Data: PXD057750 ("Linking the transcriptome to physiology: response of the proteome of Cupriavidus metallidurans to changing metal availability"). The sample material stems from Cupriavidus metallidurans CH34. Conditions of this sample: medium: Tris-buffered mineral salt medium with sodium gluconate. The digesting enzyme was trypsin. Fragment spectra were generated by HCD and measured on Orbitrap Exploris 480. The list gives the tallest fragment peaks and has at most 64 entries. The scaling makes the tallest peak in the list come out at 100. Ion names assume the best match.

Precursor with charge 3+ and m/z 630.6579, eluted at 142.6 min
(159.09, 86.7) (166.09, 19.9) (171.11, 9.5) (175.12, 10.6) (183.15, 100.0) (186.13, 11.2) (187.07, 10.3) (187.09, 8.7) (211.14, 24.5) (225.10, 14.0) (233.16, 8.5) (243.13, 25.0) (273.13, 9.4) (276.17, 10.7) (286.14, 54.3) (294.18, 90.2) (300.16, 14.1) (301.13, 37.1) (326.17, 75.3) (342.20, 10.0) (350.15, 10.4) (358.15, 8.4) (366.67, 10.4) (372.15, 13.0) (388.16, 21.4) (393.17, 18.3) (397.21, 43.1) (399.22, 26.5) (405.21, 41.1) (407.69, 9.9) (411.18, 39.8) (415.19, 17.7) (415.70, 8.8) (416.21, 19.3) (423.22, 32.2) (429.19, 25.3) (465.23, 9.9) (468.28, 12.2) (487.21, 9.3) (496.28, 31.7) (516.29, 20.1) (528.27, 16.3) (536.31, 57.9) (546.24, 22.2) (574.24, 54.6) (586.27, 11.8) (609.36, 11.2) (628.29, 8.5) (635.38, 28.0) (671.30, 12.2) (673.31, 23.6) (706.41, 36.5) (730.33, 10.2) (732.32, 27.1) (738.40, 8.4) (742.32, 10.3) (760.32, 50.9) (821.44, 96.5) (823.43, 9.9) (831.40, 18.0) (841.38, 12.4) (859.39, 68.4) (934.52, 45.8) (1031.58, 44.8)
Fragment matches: 183.15 = int PL-CO | 821.44 = y7 | 294.18 = y2 | 159.09 = imm(W) | 326.17 = int PLD | 859.39 = b6 | 536.31 = y4 | 574.24 = b4 | 286.14 = int DAV | 760.32 = b5 | 934.52 = y8 | 1031.58 = y9 | 397.21 = int PLDA | 405.21 = y3-H2O | 411.18 = b3 | 301.13 = int HY | 706.41 = y6 | 423.22 = y3 | 496.28 = int PLDAV | 635.38 = y5 | 732.32 = a5 | 399.22 = int LDAV | 243.13 = int IE | 211.14 = int PL | 546.24 = a4 | 388.16 = int SHY | 516.29 = y9(2+) | 393.17 = b3-H2O | 300.16 = int LDA | 225.10 = int SH | 841.38 = b6-H2O | 609.36 = int PLDAVI | 276.17 = y2-H2O | 350.15 = int YW | 187.07 = int DA | 342.20 = int VIE | 171.11 = int AV | 273.13 = int HY-CO | 487.21 = int HYW | 628.29 = b10(2+)
Peptide: WSHYWVPLDAVIEFK, probability 99%
Molecular formula: C94H128N20O22 | Precursor mass error: +0.4 ppm | Bond coverage: 11 of 14 | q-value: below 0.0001 | Protein match: RNA pyrophosphohydrolase (rppH, Q1LIQ3) | Protein positions: 126-140 | Precursor neutral mass: 1888.952 Da | Stretches of unproven order: W1-H3, F14-K15